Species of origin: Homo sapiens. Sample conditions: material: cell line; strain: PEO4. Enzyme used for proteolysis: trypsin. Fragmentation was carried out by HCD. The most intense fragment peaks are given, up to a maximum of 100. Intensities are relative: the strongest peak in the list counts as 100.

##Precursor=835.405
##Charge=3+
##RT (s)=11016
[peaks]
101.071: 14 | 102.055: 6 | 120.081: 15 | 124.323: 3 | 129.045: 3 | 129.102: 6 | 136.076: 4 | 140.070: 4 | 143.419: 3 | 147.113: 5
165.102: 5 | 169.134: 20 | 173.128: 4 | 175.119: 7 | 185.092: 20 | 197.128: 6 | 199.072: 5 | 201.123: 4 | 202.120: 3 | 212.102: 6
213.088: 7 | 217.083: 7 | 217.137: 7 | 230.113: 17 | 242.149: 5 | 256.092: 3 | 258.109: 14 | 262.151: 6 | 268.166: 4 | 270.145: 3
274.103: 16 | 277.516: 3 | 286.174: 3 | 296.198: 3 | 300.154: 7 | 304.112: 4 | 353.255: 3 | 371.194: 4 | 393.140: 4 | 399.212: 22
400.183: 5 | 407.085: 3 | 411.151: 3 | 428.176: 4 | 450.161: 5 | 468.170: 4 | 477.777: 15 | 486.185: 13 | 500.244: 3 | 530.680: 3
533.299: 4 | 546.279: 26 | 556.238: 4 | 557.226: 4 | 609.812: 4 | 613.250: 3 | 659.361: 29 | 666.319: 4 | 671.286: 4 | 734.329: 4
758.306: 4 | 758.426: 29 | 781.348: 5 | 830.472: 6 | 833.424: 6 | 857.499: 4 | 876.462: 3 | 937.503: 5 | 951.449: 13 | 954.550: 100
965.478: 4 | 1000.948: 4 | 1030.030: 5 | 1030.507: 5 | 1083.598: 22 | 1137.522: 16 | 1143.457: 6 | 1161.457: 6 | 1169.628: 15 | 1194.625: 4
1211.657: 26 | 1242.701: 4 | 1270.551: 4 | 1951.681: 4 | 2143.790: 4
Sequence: QTSEGANSTTDSIQEPVVLFHSR isolated at M+1, 90%
Modified residues: none; Elemental formula: C105H167N31O40; Monoisotopic mass: 2502.1987 Da; Intensity explained: 68%; Cleavages seen: 12 of 22; Observed mass: 2503.193 Da (M+1 peak); Residues the ladder does not order: Q1-T2, S3-A6, N7-I13
Matched peaks:
- y8, 954.550
- y6, 758.426
- y5, 659.361
- y10, 1211.657
- y4, 546.279
- y9, 1083.598
- y3, 399.212
- int PV-CO, 169.134
- b2, 230.113
- int SEG, 274.103
- Imm-F, 120.081
- y8++, 477.777
- a1, 101.071
- int QE, 258.109
- b5-NH3, 486.185
- y1, 175.119
- b2-NH3, 213.088
- int SE, 217.083
- b12-H2O, 1161.457
- b2-H2O, 212.102
- y2, 262.151
- int PV, 197.128
- Imm-E, 102.055
- int SE-H2O, 199.072
- int IQ, 242.149
- y17++, 965.478
- int SI-CO, 173.128
- b6-H2O, 556.238
- y7, 857.499
- int IQE, 371.194
- b6-NH3, 557.226
- int SI, 201.123
- y9-H2O++, 533.299
- b8-NH3, 758.306
- int TDS, 304.112
- b4-H2O, 428.176
- y10-NH3, 1194.625
- a2, 202.120
- int PVV, 296.198
- int SEG-H2O, 256.092